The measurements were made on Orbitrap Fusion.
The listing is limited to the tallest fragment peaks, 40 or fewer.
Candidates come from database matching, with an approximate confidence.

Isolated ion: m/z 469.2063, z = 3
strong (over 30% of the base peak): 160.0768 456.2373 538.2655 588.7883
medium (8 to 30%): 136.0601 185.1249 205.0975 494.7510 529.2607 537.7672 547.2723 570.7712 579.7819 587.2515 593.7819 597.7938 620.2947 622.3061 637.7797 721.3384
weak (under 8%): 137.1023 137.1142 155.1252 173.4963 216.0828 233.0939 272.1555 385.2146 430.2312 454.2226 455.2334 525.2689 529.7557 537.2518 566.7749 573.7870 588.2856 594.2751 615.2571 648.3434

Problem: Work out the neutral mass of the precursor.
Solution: That works out to 1404.597 Da: (m/z − 1.00728) × 3.

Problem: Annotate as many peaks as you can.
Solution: 185.12 [y1] | 272.16 [y2] | 456.24 [y4] | 587.25 [y10++] | 637.78 [y11++] | 233.09 [b2] | 615.26 [b5] | 525.27 [y5-H3PO4] | 622.31 [y6-H3PO4] | 430.23 [y8-H3PO4++] | 494.75 [y9-H3PO4++] | 538.27 [y10-H3PO4++] | 588.79 [y11-H3PO4++] | 205.10 [a2] | 454.22 [internal SER[Label:13C(6)15N(4)]A]

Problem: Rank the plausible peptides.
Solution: MTSER[Label:13C(6)15N(4)]APS[Phospho]PSSR[Label:13C(6)15N(4)] (confidence 99%)